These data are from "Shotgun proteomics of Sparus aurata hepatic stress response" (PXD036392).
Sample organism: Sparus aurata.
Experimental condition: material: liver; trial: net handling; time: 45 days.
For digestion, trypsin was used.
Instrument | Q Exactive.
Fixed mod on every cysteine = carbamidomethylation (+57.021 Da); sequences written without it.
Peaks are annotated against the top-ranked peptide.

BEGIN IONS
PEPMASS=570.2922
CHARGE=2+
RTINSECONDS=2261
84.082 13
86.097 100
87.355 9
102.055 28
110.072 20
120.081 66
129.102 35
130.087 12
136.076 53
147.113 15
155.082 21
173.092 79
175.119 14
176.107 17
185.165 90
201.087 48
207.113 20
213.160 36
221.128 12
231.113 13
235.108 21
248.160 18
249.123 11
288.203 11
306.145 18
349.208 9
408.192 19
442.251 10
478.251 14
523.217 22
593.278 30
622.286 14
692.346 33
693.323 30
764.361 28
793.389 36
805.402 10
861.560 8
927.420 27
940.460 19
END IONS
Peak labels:
  86.10 immonium L/I
  185.17 a2
  136.08 immonium Y
  213.16 b2
  129.10 y1-H2O
  693.32 y6
  764.36 y7
  927.42 y8
  523.22 y4
  235.11 int YA
  207.11 int YA-CO
  408.19 y3
  306.15 int YAA
  248.16 y2
  147.11 y1
  622.29 y5
  84.08 immonium K-NH3
  130.09 y1-NH3
Leading candidate: IVYAAVDCTK
Posterior probability: 99%
Alternative assignments: none
PTMs: only the fixed ones; Calculated mass: 1138.5692 Da; Backbone bonds with an ion: 8 of 9; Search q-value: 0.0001; Species: Sparus aurata; Measured neutral mass: 1138.570 Da
Likely also present: AEFTVDETTK [z=2] - b2 201.09, y3 349.21, y4 478.25, y5 593.28, y6 692.35, y7 793.39, y8 940.46